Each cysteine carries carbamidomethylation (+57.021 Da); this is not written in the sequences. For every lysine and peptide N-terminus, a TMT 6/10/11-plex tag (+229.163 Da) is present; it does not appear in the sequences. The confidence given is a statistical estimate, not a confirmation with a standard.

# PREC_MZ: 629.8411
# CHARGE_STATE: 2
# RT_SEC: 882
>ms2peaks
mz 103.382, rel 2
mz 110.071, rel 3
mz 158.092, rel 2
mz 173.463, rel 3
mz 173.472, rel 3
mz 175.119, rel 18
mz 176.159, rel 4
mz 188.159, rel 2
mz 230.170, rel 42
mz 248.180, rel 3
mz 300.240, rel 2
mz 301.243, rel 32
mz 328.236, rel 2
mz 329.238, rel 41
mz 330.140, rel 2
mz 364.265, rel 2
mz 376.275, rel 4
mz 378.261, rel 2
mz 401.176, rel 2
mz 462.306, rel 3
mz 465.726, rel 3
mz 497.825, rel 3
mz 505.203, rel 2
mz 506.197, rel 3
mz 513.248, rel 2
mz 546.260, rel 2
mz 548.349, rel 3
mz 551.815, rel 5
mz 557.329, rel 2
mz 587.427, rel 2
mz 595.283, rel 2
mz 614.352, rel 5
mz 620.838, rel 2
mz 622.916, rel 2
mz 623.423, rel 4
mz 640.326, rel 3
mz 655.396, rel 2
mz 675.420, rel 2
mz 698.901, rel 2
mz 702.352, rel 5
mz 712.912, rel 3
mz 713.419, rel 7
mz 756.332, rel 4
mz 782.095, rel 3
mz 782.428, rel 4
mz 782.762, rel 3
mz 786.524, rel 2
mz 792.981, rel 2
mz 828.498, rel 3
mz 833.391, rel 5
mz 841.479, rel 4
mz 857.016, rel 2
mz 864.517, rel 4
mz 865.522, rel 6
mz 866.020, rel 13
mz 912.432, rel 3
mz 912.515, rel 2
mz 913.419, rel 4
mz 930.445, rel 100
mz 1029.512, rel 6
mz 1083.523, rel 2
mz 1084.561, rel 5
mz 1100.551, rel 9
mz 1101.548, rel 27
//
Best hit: VPMGVQAGDR, probability 99%
Modifications: only the fixed ones; Chemical formula: C50[13C]4H92N15[15N]O16S; Monoisotopic mass: 1257.6702 Da; Precursor mass error: -2.1 ppm; Matched intensity: 64%; Bonds covered: 8 of 9; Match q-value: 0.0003; Protein match: Putative mitochondrial 10 kDa heat shock protein (CTHT_0031390, G0S4L1); Location: 64-73; Organism: Chaetomium thermophilum; Precursor neutral mass: 1257.668 Da
Peak identities:
| m/z | ion |
|---|---|
| 158.092 | y1-NH3 |
| 175.119 | y1 |
| 230.170 | whole tag |
| 301.243 | a1 |
| 329.238 | b1 |
| 330.140 | y3-NH3 |
| 401.176 | y4-NH3 |
| 465.726 | y9++ |
| 513.248 | int(PMGVQ) |
| 546.260 | y5 |
| 557.329 | b3 |
| 614.352 | b4 |
| 620.838 | parent-H2O++ |
| 702.352 | y7 |
| 713.419 | b5 |
| 833.391 | y8 |
| 841.479 | b6 |
| 912.432 | y9-H2O |
| 912.515 | b7 |
| 913.419 | y9-NH3 |
| 930.445 | y9 |
| 1084.561 | b9 |

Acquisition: The biological source of the sample is Thermochaetoides thermophila. Conditions of this sample: strain: CGMCC 3.17990; material: mycelium; medium: CCM medium; time: 3 days growth; temperature: 30, 50 and 55 °C mixed in one TMT set; fraction: 6. The proteins underwent trypsin digestion. The mass spectrometer used was Q Exactive Plus, with HCD as the fragmentation method.